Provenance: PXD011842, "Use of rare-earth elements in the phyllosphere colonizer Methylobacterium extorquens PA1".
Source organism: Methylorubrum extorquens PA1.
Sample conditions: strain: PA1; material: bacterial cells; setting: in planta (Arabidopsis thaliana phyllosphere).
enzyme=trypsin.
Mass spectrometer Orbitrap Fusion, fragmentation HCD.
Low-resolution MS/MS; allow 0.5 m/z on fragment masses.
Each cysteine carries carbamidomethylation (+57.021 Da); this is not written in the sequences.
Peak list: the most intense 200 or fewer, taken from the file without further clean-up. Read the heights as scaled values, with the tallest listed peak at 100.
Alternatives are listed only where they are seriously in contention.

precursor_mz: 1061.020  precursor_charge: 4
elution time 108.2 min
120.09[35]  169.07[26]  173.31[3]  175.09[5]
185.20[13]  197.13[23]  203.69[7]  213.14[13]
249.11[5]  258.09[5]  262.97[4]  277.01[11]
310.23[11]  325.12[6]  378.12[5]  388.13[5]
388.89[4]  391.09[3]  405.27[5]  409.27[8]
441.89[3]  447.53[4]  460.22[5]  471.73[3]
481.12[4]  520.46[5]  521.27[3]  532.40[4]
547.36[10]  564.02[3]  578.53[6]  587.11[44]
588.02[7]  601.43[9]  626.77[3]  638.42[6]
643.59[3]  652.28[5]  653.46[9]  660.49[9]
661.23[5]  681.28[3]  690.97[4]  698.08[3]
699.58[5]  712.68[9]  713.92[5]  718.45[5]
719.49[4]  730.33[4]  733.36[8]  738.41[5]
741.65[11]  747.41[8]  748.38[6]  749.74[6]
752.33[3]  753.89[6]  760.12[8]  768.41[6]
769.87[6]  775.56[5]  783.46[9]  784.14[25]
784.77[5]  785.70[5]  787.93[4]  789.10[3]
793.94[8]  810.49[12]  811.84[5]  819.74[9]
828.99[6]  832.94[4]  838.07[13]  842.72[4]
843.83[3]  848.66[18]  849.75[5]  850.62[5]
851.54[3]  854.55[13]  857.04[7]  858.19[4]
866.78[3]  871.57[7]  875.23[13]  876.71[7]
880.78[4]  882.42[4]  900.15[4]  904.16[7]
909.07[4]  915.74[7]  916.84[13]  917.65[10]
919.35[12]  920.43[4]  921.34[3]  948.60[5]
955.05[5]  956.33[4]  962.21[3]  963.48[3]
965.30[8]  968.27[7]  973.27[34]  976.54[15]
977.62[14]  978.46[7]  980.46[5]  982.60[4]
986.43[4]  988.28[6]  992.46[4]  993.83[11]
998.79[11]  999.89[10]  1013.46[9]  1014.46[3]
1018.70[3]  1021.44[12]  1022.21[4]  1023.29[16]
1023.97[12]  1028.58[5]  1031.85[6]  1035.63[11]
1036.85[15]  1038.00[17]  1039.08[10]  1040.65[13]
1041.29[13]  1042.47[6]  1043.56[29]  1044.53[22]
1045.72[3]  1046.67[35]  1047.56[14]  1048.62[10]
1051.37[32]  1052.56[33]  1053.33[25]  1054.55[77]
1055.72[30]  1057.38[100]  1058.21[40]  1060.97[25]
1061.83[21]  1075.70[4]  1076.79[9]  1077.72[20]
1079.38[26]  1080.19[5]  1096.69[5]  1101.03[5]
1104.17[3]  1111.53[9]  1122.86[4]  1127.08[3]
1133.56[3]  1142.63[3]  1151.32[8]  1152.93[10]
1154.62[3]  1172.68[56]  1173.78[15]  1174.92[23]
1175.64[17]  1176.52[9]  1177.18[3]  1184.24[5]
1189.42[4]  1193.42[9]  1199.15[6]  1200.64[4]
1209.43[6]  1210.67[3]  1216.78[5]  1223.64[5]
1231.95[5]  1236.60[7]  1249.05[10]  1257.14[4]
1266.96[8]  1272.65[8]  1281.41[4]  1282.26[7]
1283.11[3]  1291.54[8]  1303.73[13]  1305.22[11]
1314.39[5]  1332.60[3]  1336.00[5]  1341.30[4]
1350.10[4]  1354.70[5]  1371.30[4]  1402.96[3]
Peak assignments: 175.09: y1 +R; 547.36: y5; 660.49: y6 +L; 747.41: y7 +S; 919.35: y9 +AT; 976.54: y10 +G; 1075.70: y11 +V; 1172.68: y12 +P; 587.11: y12 2+; 1303.73: y13 +M; 213.14: b2 +VL; 310.23: b3 +P; 409.27: b4 +V; 768.41: b7 +PMM; 882.42: b8 +N; 965.30: b19 2+; 1021.44: b20 2+ +I; 1079.38: b21 2+ +D; 185.20: a2; 120.09: immonium F; 920.43: y9 isotope; 1173.78: y12 isotope
Putative peptide: VLPVPMMNIVN(deam)GGAHADNPIDFQEFMVMPVGATSLSDAVR, likely; or VLPVPMMNIVNGGAHADN(deam)PIDFQEFMVMPVGATSLSDAVR, unlikely